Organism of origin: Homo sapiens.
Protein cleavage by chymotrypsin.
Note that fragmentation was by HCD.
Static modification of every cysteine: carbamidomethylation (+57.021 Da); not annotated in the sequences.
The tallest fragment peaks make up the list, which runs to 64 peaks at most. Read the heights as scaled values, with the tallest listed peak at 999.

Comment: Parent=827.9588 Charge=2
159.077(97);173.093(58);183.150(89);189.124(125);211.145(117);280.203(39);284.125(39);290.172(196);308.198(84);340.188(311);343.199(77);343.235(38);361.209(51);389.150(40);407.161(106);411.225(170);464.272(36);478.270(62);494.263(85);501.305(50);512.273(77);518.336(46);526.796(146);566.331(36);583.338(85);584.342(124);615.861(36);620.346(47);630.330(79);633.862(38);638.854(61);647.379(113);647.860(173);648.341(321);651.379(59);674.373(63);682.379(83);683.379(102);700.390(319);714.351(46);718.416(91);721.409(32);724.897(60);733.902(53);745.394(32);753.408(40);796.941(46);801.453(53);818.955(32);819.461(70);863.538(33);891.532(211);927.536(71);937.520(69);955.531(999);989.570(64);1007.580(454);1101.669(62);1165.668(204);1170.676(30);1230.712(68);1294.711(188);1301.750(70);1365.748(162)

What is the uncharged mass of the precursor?
By the relation M = (m/z − 1.00728) × 2, M is 1653.903 Da.

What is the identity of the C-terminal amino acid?
L/I, that is, leucine or isoleucine.

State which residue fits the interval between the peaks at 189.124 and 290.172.
The observed gap, 101.048, agrees with the residue mass of threonine (T), 101.048.

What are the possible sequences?
#1 KITGTM[+15.9949]PPLPLEATGL (confidence 99%)

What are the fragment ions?
955.531 = b9, 1007.580 = y10, 648.341 = b6, 700.390 = y7, 340.188 = PLE internal, 891.532 = b9-CH4SO, 1165.668 = b11, 290.172 = y3, 1294.711 = b12, 647.860 = b12²⁺, 411.225 = PLEA internal, 1365.748 = b13, 526.796 = b10²⁺, 189.124 = y2, 584.342 = b6-CH4SO, 211.145 = PL internal, 647.379 = PPLPLE internal, 407.161 = TGTM[+15.9949] internal, 683.379 = b13²⁺, 159.077 = TG internal, 183.150 = PL-CO internal, 583.338 = b11²⁺, 308.198 = PPL internal, 682.379 = y7-H2O, 630.330 = b6-H2O, 343.199 = y4-H2O, 512.273 = PLEAT internal, 927.536 = a9, 1301.750 = b13-CH4SO, 937.520 = b9-H2O, 1230.712 = b12-CH4SO, 989.570 = y10-H2O, 674.373 = b13-H2O²⁺, 1101.669 = b11-CH4SO, 478.270 = b9²⁺, 638.854 = b12-H2O²⁺, 724.897 = b14-H2O²⁺, 173.093 = AT internal, 733.902 = b14²⁺, 361.209 = y4, 501.305 = b5, 620.346 = a6, 518.336 = PPLPL internal, 753.408 = b15-H2O²⁺, 343.235 = b3, 818.955 = precursor-H2O²⁺, 745.394 = b7